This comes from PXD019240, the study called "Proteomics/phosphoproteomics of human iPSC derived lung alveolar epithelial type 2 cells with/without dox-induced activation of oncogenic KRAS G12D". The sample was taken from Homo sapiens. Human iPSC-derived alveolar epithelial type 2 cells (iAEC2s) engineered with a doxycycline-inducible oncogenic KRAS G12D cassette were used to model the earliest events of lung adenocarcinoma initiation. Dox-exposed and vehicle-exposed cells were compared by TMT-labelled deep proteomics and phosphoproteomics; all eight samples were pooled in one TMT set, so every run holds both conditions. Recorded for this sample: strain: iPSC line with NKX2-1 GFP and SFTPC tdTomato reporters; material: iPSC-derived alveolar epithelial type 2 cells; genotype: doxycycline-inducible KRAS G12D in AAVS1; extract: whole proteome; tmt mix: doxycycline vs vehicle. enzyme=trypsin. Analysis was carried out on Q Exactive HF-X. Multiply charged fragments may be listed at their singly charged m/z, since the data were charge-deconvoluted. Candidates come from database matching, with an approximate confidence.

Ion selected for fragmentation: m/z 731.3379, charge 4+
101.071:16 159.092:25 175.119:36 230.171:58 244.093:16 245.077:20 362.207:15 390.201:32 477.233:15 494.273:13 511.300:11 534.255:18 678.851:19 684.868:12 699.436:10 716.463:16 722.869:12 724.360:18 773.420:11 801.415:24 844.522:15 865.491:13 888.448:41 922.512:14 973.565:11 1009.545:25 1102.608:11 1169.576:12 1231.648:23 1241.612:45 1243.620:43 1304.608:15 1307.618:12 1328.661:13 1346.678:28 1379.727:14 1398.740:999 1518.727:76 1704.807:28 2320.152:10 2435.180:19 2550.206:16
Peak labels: 1518.727 y11, 230.171 whole tag, 175.119 y1, 1346.678 y9, 1704.807 y12, 159.092 imm W, 1231.648 y8, 2435.180 y16, 716.463 y4, 101.071 a2, 244.093 b3, 2550.206 y17, 844.522 y5, 1328.661 y9-H2O, 973.565 y6, 1102.608 y7, 2320.152 y15, 699.436 y4-NH3
Putative IDs: {"GADEDDEK[+229.1629]EWGDDEEEQPSK[+229.1629]R": "almost certain, 99%"}
Modifications: a TMT 6/10/11-plex tag on K8 and a TMT 6/10/11-plex tag on K20 | Monoisotopic mass: 2921.3205 Da | Explained intensity: 23% | Backbone bonds with an ion: 13 of 20 | Protein's organism: Homo sapiens | Order taken from the database: G1-D3, E7-E9, G11-D12, P18-K20